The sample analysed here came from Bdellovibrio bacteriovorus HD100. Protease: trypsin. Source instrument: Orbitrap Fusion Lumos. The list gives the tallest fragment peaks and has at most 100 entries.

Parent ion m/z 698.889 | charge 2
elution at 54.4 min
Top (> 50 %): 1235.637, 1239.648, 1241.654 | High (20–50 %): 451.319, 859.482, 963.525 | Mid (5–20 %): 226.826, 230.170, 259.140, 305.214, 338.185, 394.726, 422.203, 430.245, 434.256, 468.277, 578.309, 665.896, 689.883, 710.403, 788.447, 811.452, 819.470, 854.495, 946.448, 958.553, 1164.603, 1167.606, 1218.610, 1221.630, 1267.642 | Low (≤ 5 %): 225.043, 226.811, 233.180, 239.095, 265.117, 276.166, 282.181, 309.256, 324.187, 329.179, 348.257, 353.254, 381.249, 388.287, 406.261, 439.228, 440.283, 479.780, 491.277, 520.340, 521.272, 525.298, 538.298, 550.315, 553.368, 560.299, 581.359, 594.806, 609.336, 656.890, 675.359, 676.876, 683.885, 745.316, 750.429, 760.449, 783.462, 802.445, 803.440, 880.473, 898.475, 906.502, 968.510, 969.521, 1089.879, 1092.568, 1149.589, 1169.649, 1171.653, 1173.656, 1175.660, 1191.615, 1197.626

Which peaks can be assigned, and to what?
276.17 (y2 +TR); 439.23 (y3 +Y); 538.30 (y4 +V); 609.34 (y5 +A); 819.47 (y7 +PI); 906.50 (y8 +S); 963.53 (y9 +G); 434.26 (b1 +(+304.21)-E); 491.28 (b2 +G); 578.31 (b3 +S); 675.36 (b4 +P); 788.45 (b5 +I); 859.48 (b6 +A); 958.55 (b7 +V); 259.14 (y2-NH3); 422.20 (y3-NH3); 521.27 (y4-NH3); 802.45 (y7-NH3); 560.30 (b3-H2O); 406.26 (a1); 550.32 (a3); 760.45 (a5); 689.88 (precursor-H2O^2); 282.18 (PIA internal); 381.25 (PIAV internal); 305.21 (intact tag)

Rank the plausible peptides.
(+304.21)-EGSPIAVYTR, 99%

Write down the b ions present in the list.
b1, b2, b3, b4, b5, b6 and b7.

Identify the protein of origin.
Ferrochelatase (hemH, Q6MHT3), residues 70 to 79.